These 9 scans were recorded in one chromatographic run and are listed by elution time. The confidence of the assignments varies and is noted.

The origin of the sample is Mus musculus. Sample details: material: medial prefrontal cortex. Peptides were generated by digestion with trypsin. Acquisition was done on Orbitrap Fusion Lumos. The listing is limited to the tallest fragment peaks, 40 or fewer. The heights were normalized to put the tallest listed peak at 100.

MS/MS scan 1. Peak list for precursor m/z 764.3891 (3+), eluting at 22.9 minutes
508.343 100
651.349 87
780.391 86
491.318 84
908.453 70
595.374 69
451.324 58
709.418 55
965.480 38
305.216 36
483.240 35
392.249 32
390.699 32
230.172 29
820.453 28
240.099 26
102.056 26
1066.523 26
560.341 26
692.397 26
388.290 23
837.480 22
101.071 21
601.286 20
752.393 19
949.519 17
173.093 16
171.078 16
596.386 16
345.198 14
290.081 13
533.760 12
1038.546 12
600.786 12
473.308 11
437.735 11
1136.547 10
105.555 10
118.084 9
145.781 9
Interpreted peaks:
| m/z | ion |
|---|---|
| 508.343 | y2 |
| 651.349 | b3 |
| 780.391 | b4 |
| 491.318 | b2 |
| 908.453 | b5 |
| 595.374 | y3 |
| 451.324 | y1 |
| 709.418 | y4 |
| 965.480 | b6 |
| 305.216 | whole tag |
| 392.249 | b1 |
| 820.453 | y5-NH3 |
| 102.056 | imm E |
| 1066.523 | b7 |
| 692.397 | y4-NH3 |
| 837.480 | y5 |
| 101.071 | imm Q |
| 752.393 | a4 |
| 173.093 | int TA |
| 290.081 | int C(cam)E |
| 473.308 | b2-H2O |
Suggested sequence: (tmtpro)-SVC(cam)EQGTSTAEQNSGK(tmtpro), confident, 99%
Residues whose order the peaks leave open: S8-E11

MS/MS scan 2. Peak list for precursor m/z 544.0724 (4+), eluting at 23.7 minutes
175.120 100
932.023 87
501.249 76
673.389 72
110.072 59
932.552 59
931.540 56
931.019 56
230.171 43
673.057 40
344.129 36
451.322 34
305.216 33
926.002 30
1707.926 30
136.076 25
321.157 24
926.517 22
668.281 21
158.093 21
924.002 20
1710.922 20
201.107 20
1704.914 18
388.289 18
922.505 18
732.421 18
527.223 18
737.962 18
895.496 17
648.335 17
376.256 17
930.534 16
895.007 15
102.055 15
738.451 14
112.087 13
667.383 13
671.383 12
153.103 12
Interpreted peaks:
| m/z | ion |
|---|---|
| 175.120 | y1 |
| 305.216 | whole tag |
| 158.093 | y1-NH3 |
| 376.256 | b1 |
| 102.055 | imm E |
| 112.087 | imm R-NH3 |
Suggested sequence: (tmtpro)-ALK(tmtpro)EEEEK(tmtpro)ER, tentative, 60% or something unlisted, tentative, 40%

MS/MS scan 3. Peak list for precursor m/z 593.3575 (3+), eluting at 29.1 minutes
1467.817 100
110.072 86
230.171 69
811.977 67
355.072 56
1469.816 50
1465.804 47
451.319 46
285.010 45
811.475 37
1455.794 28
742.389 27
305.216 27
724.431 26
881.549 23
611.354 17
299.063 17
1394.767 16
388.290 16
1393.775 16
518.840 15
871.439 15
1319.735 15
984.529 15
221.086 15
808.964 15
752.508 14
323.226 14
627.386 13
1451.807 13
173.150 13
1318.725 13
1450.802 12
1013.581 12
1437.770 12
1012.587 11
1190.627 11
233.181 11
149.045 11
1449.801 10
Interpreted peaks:
| m/z | ion |
|---|---|
| 451.319 | y1 |
| 742.389 | y3 |
| 305.216 | whole tag |
| 611.354 | y2 |
| 518.840 | b4^2 |
| 871.439 | y4 |
| 984.529 | y5 |
Suggested sequence: (tmtpro)-GK(tmtpro)LEMC(cam)K(tmtpro), fairly confident, 90%
Protein's organism: Mus musculus
Residues whose order the peaks leave open: G1-K2

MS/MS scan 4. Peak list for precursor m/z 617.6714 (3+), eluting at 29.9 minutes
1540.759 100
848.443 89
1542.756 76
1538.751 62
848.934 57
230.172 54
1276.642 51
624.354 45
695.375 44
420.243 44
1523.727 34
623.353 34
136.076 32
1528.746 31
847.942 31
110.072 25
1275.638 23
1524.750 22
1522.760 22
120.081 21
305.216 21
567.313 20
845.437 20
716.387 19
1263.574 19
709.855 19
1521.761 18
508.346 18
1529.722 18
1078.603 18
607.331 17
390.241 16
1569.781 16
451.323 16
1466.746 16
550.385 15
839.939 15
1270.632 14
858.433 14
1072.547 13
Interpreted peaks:
| m/z | ion |
|---|---|
| 695.375 | b3 |
| 420.243 | b1 |
| 136.076 | imm Y |
| 120.081 | imm F |
| 305.216 | whole tag |
| 567.313 | b2 |
| 716.387 | y9^2 |
| 508.346 | y2 |
| 390.241 | y4^2 |
| 451.323 | y1 |
| 858.433 | b4 |
Suggested sequence: (tmtpro)-DFQYVDRDGK(tmtpro), confident, 99%
Protein's organism: Mus musculus
Residues whose order the peaks leave open: V5-D6, R7-D8

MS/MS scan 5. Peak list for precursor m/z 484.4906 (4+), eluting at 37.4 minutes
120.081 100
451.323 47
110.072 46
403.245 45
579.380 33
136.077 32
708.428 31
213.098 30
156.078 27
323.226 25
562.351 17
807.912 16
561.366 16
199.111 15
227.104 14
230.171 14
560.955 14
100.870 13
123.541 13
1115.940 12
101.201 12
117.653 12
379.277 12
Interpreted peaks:
| m/z | ion |
|---|---|
| 451.323 | y1 |
| 403.245 | y4^2 |
| 579.380 | y2 |
| 708.428 | y3 |
| 562.351 | y2-NH3 |
| 561.366 | y2-H2O |
Suggested sequence: (tmtpro)-M(ox)EDAEM(ox)SPEQK(tmtpro), fairly confident, 90%
Protein's organism: Mus musculus
Residues whose order the peaks leave open: M1-S7

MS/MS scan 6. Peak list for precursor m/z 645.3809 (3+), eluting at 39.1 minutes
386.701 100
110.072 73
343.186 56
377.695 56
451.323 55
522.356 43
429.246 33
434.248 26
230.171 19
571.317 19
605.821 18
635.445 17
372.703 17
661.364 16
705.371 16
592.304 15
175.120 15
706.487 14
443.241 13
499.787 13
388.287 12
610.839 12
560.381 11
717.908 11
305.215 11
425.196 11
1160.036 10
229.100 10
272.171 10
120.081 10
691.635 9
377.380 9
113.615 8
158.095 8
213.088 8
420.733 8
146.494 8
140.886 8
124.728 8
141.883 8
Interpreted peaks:
| m/z | ion |
|---|---|
| 386.701 | b4^2 |
| 110.072 | imm H |
| 343.186 | b3^2 |
| 377.695 | b4-H2O^2 |
| 451.323 | y1 |
| 522.356 | y2 |
| 571.317 | b2 |
| 605.821 | b8-H2O^2 |
| 635.445 | y3 |
| 706.487 | y4 |
| 443.241 | b5^2 |
| 499.787 | b6^2 |
| 305.215 | whole tag |
Suggested sequence: (tmtpro)-EHNSILETALAK(tmtpro), confident, 99%
Protein's organism: Mus musculus
Residues whose order the peaks leave open: E1-H2, E7-T8

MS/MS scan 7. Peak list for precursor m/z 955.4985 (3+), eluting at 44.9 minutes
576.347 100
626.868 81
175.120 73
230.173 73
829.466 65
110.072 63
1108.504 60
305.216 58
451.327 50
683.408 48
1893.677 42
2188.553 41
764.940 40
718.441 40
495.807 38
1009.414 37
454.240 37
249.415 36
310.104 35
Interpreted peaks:
| m/z | ion |
|---|---|
| 576.347 | b5^2 |
| 626.868 | b6^2 |
| 175.120 | y1 |
| 829.466 | b9^2 |
| 1108.504 | y9 |
| 305.216 | whole tag |
| 683.408 | b7^2 |
| 764.940 | b8^2 |
| 1009.414 | y8 |
Suggested sequence: (tmtpro)-K(tmtpro)NNADTLYEVVC(cam)LESESER, fairly confident, 90%
Protein's organism: Mus musculus
Residues whose order the peaks leave open: K1-D5, C12-E18

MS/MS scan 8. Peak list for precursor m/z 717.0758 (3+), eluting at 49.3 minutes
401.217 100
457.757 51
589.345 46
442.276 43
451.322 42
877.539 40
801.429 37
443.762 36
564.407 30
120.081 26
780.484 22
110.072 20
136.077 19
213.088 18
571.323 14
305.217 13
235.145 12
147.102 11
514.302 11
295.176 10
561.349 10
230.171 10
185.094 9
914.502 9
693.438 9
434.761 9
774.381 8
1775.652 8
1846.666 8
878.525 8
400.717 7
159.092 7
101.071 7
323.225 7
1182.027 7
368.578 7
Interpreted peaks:
| m/z | ion |
|---|---|
| 401.217 | b4^2 |
| 457.757 | b5^2 |
| 589.345 | b2 |
| 442.276 | b1 |
| 451.322 | y1 |
| 877.539 | y5 |
| 801.429 | b4 |
| 564.407 | y2 |
| 120.081 | imm F |
| 780.484 | y4 |
| 110.072 | imm H |
| 213.088 | int PD |
| 571.323 | b7^2 |
| 305.217 | whole tag |
| 514.302 | b6^2 |
| 295.176 | b2^2 |
| 561.349 | a2 |
| 185.094 | int PS |
| 914.502 | b5 |
Suggested sequence: (tmtpro)-HFPDILNMPSELK(tmtpro), confident, 99%
Protein's organism: Mus musculus
Residues whose order the peaks leave open: P3-D4, S10-E11

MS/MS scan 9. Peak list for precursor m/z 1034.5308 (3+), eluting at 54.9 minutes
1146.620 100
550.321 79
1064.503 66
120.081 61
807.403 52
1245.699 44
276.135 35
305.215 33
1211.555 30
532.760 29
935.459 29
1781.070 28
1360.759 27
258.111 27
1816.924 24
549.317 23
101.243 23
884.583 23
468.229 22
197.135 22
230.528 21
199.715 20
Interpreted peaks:
| m/z | ion |
|---|---|
| 1146.620 | y10 |
| 550.321 | b3 |
| 1064.503 | b7 |
| 120.081 | imm F |
| 807.403 | b5 |
| 1245.699 | y11 |
| 276.135 | int QF |
| 305.215 | whole tag |
| 1211.555 | b8 |
| 935.459 | b6 |
| 258.111 | int QE |
Suggested sequence: (tmtpro)-ASSPC(cam)QEFEQFQIVPTVETPYLAR, fairly confident, 90%
Protein's organism: Mus musculus
Residues whose order the peaks leave open: A1-S3, P4-C5, E9-I13, P15-R24